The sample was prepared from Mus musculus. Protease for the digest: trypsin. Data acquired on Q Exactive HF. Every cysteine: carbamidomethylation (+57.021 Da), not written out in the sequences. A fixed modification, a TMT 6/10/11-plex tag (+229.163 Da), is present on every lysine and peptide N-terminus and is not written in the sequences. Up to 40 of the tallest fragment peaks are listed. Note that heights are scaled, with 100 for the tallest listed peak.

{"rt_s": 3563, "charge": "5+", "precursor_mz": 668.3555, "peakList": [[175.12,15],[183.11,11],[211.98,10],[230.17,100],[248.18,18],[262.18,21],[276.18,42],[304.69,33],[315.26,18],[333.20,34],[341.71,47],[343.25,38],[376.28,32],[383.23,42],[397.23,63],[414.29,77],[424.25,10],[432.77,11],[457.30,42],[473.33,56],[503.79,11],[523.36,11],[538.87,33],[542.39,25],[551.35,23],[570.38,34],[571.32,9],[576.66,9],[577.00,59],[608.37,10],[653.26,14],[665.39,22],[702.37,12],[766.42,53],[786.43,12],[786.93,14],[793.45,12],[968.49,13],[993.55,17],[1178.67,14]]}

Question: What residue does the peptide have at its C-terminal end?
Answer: K, lysine.

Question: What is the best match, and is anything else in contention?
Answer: LAHGGQVNLDMEDHRDEDFVKPK (near certain)

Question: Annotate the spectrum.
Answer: {"y1": 376.28, "y2": 473.33, "y5^2": 538.87, "y10^3": 577.00, "b1": 343.25, "b2": 414.29, "b3": 551.35, "b3^2": 276.18, "b4": 608.37, "b4^2": 304.69, "b5": 665.39, "b5^2": 333.20, "b6": 793.45, "b6^2": 397.23, "b8^2": 503.79, "a1": 315.26, "a3": 523.36, "cleaved tag": 230.17}

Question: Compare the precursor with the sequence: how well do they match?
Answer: A theoretical m/z of 668.3571 puts the error at -2.5 ppm.